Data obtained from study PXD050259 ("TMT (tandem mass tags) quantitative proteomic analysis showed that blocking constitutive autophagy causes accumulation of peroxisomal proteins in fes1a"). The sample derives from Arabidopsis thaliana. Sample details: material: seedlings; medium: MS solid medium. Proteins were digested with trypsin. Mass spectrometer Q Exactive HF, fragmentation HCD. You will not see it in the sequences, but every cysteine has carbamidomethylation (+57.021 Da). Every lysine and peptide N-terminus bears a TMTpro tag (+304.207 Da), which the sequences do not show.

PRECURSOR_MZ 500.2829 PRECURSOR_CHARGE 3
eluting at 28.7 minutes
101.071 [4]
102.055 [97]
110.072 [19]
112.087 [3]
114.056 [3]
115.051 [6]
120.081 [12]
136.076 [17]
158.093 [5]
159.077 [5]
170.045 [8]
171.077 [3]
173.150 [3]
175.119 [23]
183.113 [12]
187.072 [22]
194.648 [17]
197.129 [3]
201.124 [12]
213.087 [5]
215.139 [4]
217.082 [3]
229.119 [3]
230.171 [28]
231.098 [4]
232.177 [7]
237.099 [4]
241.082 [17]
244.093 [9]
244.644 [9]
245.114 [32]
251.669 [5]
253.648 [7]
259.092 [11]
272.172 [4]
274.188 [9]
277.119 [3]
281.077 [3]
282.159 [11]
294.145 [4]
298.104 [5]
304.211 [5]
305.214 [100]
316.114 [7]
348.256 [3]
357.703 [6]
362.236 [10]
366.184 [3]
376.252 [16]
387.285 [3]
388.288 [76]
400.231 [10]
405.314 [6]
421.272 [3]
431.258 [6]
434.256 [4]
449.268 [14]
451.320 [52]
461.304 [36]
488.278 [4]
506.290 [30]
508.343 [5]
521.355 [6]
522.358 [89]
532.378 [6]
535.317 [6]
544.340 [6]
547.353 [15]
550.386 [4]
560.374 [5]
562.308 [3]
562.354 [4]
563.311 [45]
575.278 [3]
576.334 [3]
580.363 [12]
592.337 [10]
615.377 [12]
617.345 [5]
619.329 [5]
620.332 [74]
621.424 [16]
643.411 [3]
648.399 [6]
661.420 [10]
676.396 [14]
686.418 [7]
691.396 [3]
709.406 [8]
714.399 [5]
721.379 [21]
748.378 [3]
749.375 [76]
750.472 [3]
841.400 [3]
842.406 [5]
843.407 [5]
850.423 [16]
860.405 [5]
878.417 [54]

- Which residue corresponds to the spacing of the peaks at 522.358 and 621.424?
  With a residue mass of 99.068, valine (V) matches the gap of 99.066.

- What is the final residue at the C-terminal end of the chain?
  The residue is alanine (A).

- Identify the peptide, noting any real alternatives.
  GSGGGEEVKA
Confidence: confident
Competing matches: none

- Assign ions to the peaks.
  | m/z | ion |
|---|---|
| 102.055 | imm(E) |
| 244.093 | internal GGE |
| 298.104 | internal GEE-H2O |
| 305.214 | cleaved tag |
| 316.114 | internal GEE |
| 362.236 | b1 |
| 421.272 | a2 |
| 431.258 | b2-H2O |
| 449.268 | b2 |
| 488.278 | b3-H2O |
| 506.290 | b3 |
| 522.358 | y2 |
| 535.317 | a4 |
| 563.311 | b4 |
| 592.337 | a5 |
| 620.332 | b5 |
| 621.424 | y3 |
| 643.411 | internal EVK-H2O |
| 661.420 | internal EVK |
| 721.379 | a6 |
| 749.375 | b6 |
| 750.472 | y4 |
| 850.423 | a7 |
| 860.405 | b7-H2O |
| 878.417 | b7 |

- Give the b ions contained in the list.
  b1, b2, b3, b4, b5, b6 and b7.

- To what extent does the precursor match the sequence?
  The calculated m/z is 500.2834, so the error is -1.0 ppm.

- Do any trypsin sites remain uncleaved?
  1 in total, after K9.

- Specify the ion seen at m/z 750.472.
  m/z 750.472: y4, the last 4 residues (EVKA), charge 1+.